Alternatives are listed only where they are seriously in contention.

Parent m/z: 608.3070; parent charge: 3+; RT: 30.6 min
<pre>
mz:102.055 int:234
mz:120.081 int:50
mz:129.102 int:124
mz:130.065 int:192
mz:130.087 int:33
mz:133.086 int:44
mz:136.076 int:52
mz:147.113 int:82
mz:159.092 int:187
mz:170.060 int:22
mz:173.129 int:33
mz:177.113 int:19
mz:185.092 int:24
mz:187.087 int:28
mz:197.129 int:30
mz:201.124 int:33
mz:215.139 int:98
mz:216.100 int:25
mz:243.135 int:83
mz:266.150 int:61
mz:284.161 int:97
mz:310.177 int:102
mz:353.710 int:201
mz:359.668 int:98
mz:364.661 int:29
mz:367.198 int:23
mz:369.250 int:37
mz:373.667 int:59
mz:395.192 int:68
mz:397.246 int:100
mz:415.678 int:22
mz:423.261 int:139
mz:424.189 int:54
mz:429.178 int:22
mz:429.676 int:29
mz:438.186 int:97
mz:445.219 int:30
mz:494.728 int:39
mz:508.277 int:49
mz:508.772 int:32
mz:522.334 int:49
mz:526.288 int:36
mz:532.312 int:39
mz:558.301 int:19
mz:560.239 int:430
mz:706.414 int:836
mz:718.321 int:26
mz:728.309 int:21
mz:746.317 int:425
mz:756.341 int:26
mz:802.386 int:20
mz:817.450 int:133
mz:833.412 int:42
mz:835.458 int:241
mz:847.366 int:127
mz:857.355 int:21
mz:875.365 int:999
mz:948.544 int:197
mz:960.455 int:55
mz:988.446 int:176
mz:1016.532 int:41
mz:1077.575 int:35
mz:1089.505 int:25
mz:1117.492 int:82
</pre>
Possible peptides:
* SRNSDWEIEPSVLYK (prob. 0.99)
Modified residues: none | Explained intensity: 84% | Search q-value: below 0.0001 | Measured neutral mass: 1821.899 Da
Peak assignments: 875.365 [b7], 706.414 [y6], 560.239 [b5], 746.317 [b6], 835.458 [y7], 102.055 [imm. E], 353.710 [y6²⁺], 948.544 [y8], 159.092 [imm. W], 988.446 [b8], 423.261 [y3], 817.450 [y7-H2O], 847.366 [a7], 129.102 [y1-H2O], 310.177 [y2], 397.246 [int(PSVL)], 215.139 [int(EI-CO)], 284.161 [int(PSV)], 438.186 [b7²⁺], 243.135 [int(EI)], 1117.492 [b9], 147.113 [y1], 266.150 [int(PSV-H2O)], 373.667 [b6²⁺], 960.455 [a8], 136.076 [imm. Y], 522.334 [y4], 494.728 [b8²⁺], 1077.575 [y9], 130.087 [y1-NH3], 445.219 [b4], 429.676 [b7-NH3²⁺], 364.661 [b6-H2O²⁺], 185.092 [int(PS)], 429.178 [b7-H2O²⁺], 728.309 [b6-H2O], 857.355 [b7-H2O]

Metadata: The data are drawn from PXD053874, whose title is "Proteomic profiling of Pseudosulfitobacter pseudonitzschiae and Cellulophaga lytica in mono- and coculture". Species in the dataset: Cellulophaga lytica and Pseudosulfitobacter pseudonitzschiae. Protease: trypsin. Spectra were recorded on Orbitrap Exploris 480 using HCD fragmentation.